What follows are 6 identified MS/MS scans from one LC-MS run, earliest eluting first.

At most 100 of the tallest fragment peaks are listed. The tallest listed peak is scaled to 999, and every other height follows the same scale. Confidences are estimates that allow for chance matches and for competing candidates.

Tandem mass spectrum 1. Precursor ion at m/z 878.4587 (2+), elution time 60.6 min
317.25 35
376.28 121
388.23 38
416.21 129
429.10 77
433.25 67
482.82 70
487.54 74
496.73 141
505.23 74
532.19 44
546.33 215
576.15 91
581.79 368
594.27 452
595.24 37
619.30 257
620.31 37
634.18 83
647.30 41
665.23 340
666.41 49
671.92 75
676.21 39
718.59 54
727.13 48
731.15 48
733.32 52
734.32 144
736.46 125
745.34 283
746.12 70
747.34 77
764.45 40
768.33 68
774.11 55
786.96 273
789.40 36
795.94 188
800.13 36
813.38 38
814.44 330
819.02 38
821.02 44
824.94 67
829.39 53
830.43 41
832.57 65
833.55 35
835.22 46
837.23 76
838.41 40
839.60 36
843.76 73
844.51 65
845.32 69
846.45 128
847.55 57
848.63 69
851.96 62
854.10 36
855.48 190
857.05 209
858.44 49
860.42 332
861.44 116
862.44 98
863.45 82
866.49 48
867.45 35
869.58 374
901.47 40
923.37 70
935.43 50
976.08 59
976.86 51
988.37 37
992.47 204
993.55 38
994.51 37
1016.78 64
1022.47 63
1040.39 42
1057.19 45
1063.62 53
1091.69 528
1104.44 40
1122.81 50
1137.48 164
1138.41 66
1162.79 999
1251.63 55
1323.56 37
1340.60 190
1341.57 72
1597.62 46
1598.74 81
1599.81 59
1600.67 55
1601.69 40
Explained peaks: 317.25 is b1, 388.23 is a2, 416.21 is b2, 496.73 is b8++, 546.33 is b9++, 576.15 is y5-H2O, 581.79 is b10++, 594.27 is y5, 595.24 is y5 13C, 647.30 is y6-H2O, 665.23 is y6, 666.41 is y6 13C, 736.46 is b13-H2O++, 745.34 is b13++, 764.45 is y7, 768.33 is b6, 786.96 is b14-H2O++, 795.94 is b14++, 855.48 is b7, 869.58 is prec-H2O++, 901.47 is y8, 988.37 is y9, 992.47 is b8, 993.55 is b8 13C, 1063.62 is a9, 1091.69 is b9, 1162.79 is b10, 1340.60 is y13, 1341.57 is y13 13C
Call: (tmt)-SVPPSASHVAPTETF
Estimated probability: 0.99
Elemental formula: C76[13C]4H123N18[15N]O25
Mass error: -0.8 ppm
Explained intensity: 52%
Measured neutral mass: 1754.903 Da
Cleavage: one end was not made by the enzyme

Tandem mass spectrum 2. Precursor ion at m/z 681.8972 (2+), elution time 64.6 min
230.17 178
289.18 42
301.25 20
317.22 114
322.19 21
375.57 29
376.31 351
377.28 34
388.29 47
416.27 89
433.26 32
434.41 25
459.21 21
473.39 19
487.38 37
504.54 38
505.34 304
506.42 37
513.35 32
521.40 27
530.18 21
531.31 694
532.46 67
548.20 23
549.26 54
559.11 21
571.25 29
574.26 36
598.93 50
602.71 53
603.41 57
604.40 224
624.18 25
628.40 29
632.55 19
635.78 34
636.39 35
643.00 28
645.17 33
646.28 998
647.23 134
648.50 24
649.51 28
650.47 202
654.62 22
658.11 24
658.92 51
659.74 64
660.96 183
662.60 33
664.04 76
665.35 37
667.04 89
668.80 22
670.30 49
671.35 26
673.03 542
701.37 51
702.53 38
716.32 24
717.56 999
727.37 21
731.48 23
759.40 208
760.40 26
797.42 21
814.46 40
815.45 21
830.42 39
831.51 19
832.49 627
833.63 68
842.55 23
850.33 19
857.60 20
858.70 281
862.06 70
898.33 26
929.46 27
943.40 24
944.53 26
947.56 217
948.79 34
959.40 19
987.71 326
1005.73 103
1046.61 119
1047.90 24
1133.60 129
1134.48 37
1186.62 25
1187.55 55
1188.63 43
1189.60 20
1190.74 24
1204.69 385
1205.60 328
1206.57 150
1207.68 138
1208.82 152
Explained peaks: 289.18 is a1, 317.22 is b1, 376.31 is y1, 377.28 is y1 13C, 388.29 is a2, 416.27 is b2, 487.38 is y2-H2O, 505.34 is y2, 506.42 is y2 13C, 513.35 is b3-H2O, 531.31 is b3, 532.46 is b3 13C, 604.40 is y3, 628.40 is b4-H2O, 646.28 is b4, 647.23 is b4 13C, 673.03 is prec-H2O++, 717.56 is y4, 731.48 is a5, 759.40 is b5, 760.40 is b5 13C, 814.46 is y5-H2O, 832.49 is y5, 833.63 is y5 13C, 929.46 is y6-H2O, 947.56 is y6, 987.71 is b7, 1046.61 is y7
Call: (tmt)-SVDDLVEK(tmt)
Estimated probability: 0.99
Elemental formula: C54[13C]8H105N11[15N]2O20
Mass error: -0.7 ppm
Explained intensity: 60%
Measured neutral mass: 1361.780 Da
Cleavage: one end was not made by the enzyme

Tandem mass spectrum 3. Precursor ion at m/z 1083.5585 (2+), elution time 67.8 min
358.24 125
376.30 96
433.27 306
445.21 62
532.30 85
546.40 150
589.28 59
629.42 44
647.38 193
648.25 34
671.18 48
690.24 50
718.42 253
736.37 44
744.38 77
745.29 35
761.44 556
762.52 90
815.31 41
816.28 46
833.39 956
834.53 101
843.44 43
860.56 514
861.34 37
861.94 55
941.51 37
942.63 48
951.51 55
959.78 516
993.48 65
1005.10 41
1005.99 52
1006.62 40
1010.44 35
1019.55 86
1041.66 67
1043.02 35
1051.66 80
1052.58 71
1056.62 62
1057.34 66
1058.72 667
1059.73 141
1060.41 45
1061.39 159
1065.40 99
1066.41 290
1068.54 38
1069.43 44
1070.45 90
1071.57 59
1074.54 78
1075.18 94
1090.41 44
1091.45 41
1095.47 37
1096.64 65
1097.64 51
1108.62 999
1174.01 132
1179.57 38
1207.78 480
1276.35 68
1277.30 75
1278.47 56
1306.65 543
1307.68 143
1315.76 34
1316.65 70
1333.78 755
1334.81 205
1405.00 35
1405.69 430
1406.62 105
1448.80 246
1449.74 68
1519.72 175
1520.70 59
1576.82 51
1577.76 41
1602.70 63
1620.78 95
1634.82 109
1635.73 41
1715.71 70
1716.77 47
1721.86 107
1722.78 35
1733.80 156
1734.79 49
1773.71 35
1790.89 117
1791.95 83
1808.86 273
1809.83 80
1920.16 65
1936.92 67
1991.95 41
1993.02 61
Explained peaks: 358.24 is b1, 376.30 is y1, 433.27 is y2, 445.21 is b2, 532.30 is b3, 546.40 is y3, 589.28 is b4, 629.42 is y4-H2O, 647.38 is y4, 648.25 is y4 13C, 718.42 is b5, 761.44 is y5, 762.52 is y5 13C, 815.31 is b6-H2O, 833.39 is b6, 834.53 is b6 13C, 860.56 is y6, 942.63 is y7-NH3, 959.78 is y7, 993.48 is b7, 1041.66 is y8-NH3, 1058.72 is y8, 1059.73 is y8 13C, 1074.54 is prec-H2O++, 1090.41 is b8-H2O, 1108.62 is b8, 1179.57 is a9, 1306.65 is b10, 1307.68 is b10 13C, 1315.76 is y10-H2O, 1316.65 is y10-NH3, 1333.78 is y10, 1334.81 is y10 13C, 1405.69 is b11, 1406.62 is b11 13C, 1448.80 is y11, 1449.74 is y11 13C, 1519.72 is b12, 1520.70 is b12 13C, 1602.70 is b13-H2O, 1620.78 is b13, 1634.82 is y13, 1635.73 is y13 13C, 1721.86 is y14, 1722.78 is y14 13C, 1733.80 is b14, 1734.79 is b14 13C, 1790.89 is b15, 1791.95 is b15 13C, 1808.86 is y15, 1809.83 is y15 13C
Call: (tmt)-QSSGEN(deam)C(cam)DVVVNTLGK(tmt)
Estimated probability: 0.99
Elemental formula: C84[13C]8H154N22[15N]2O33S
Mass error: -0.7 ppm
Explained intensity: 75%
Measured neutral mass: 2165.102 Da

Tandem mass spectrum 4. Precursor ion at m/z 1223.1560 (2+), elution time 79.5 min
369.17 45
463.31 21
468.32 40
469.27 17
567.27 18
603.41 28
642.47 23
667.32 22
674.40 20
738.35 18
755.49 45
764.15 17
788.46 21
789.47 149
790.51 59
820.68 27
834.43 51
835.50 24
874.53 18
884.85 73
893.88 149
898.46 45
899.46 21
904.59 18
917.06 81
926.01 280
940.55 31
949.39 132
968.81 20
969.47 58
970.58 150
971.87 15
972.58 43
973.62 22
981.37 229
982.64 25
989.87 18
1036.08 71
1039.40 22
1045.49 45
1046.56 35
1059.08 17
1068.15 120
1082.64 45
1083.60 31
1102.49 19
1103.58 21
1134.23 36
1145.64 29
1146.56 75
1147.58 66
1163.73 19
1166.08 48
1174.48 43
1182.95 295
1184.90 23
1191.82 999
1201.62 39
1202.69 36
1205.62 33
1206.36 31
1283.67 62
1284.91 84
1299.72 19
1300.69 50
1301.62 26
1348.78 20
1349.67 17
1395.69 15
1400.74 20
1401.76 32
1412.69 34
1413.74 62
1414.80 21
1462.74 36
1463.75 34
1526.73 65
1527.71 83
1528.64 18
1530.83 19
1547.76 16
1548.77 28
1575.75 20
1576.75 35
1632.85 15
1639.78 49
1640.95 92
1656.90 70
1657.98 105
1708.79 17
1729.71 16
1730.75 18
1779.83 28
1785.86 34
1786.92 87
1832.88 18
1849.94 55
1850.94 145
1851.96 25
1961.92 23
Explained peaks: 789.47 is y5, 790.51 is y5 13C, 904.59 is y6, 949.39 is y16-H2O++, 1145.64 is y8, 1201.62 is b11, 1202.69 is b11 13C, 1300.69 is b12, 1301.62 is b12 13C, 1413.74 is b13, 1414.80 is b13 13C, 1639.78 is b15-NH3, 1656.90 is b15
Call: (tmt)-TAGAGTGEVEVVIQDPMGQK(tmt)
Estimated probability: 0.90
Elemental formula: C99[13C]8H179N25[15N]2O35S
Mass error: -0.5 ppm
Explained intensity: 13%
Measured neutral mass: 2444.297 Da
Cleavage: one end was not made by the enzyme

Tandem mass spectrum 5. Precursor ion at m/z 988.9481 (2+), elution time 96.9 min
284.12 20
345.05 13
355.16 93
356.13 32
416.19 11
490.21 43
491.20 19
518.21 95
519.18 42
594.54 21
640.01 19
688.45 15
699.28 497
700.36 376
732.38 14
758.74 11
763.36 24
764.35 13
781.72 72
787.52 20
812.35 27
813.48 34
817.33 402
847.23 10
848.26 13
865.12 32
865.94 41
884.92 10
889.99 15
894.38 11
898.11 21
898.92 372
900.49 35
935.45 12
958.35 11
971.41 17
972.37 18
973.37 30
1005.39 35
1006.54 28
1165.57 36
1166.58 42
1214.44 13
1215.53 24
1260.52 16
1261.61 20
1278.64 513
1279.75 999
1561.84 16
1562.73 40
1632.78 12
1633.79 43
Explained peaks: 416.19 is y3, 699.28 is y5, 732.38 is b6, 812.35 is y6, 972.37 is y7, 1005.39 is b9, 1006.54 is b9 13C, 1165.57 is b10, 1260.52 is b11-H2O, 1261.61 is b11-NH3, 1278.64 is b11, 1632.78 is b14
Call: (tmt)-SGAGTEDSAC(cam)IPWAYY
Estimated probability: 0.90
Elemental formula: C85[13C]4H126N19[15N]O29S
Mass error: -0.4 ppm
Explained intensity: 28%
Measured neutral mass: 1975.882 Da
Cleavage: one end was not made by the enzyme

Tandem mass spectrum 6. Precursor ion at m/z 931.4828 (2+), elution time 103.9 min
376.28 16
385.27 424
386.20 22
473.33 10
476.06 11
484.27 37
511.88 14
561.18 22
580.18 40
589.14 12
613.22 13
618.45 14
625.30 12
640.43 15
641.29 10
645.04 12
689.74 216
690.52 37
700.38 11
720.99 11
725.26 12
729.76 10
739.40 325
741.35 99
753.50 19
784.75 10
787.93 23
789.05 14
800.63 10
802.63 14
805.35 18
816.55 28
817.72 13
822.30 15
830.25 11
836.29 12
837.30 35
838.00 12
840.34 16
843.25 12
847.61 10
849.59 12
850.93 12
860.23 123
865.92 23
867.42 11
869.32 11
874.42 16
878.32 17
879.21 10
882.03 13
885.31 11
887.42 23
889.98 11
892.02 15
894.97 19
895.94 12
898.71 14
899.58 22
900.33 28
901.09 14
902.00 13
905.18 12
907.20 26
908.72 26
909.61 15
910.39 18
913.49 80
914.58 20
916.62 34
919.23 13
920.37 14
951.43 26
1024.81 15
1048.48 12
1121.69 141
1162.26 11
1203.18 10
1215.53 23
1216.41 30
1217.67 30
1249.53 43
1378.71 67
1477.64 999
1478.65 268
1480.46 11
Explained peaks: 385.27 is y4, 386.20 is y4 13C, 484.27 is y5, 741.35 is y7, 951.43 is b6, 1121.69 is b8, 1249.53 is b9, 1378.71 is b10, 1477.64 is b11, 1478.65 is b11 13C
Call: (tmt)-EC(cam)VGFEAVQEVPVGL
Estimated probability: 0.99
Elemental formula: C80[13C]4H133N18[15N]O26S
Mass error: +0.9 ppm
Explained intensity: 52%
Measured neutral mass: 1860.951 Da
Cleavage: one end was not made by the enzyme

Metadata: The sample was prepared from Homo sapiens. Recorded for this sample: material: bronchoalveolar lavage fluid supernatant; mixed groups: active TB pretreatment and end of treatment in one TMT set; extract: albumin and IgG depleted, C18 StageTip fractionated peptides; fraction: fraction 3. Digestion protease: trypsin. Fragmentation by CID; spectra measured on Orbitrap Fusion Lumos. Fragment tolerance: 0.5 m/z.